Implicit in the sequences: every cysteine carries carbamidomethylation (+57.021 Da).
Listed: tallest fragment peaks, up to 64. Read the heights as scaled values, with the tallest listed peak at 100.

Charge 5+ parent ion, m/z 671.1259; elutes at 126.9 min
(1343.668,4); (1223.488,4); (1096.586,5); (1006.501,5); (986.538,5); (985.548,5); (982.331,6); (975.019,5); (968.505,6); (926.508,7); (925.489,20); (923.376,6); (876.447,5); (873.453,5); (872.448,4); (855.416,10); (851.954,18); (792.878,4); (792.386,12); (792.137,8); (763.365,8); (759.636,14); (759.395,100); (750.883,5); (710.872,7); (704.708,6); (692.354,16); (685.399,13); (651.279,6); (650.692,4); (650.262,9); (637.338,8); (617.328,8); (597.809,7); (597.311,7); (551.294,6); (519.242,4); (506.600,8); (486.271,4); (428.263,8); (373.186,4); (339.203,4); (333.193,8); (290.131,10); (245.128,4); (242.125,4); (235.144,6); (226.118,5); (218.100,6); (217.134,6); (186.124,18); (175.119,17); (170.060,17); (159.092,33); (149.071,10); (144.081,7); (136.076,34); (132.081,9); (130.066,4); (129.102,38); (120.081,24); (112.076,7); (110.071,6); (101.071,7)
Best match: WMGADHADDLQYVFGKPFATPLGYRPQDR
Reliability: 90%
Mods: none | Molecular formula: C153H219N41O43S | Precursor mass error: +0.0 ppm | Intensity explained: 54% | Bond coverage: 9 of 28 | Neutral mass: 3350.593 Da
Peak labels: 175.119 (y1 +R), 551.294 (y9(2+)), 637.338 (y11(2+) +AT), 710.872 (y12(2+) +F), 759.395 (y13(2+) +P), 506.600 (y13(3+)), 851.954 (y15(2+) +GK), 925.489 (y16(2+) +F), 617.328 (y16(3+)), 975.019 (y17(2+) +V), 704.708 (y18(3+) +Y), 750.883 (y13-17(2+)), 1223.488 (b11-17), 290.131 (a2), 186.124 (int. GK), 217.134 (int. PF-28), 226.118 (int. PQ), 245.128 (int. PF), 333.193 (int. FGK), 101.071 (imm. Q), 110.071 (imm. H), 120.081 (imm. F), 136.076 (imm. Y), 159.092 (imm. W)

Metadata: Species: Mus musculus. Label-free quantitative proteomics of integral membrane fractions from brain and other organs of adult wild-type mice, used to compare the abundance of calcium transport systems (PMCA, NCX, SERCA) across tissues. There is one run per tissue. Sample conditions: genotype: wild type; material: spleen; extract: integral membrane fraction (carbonate-extracted); time: adult. Peptides were generated by digestion with trypsin.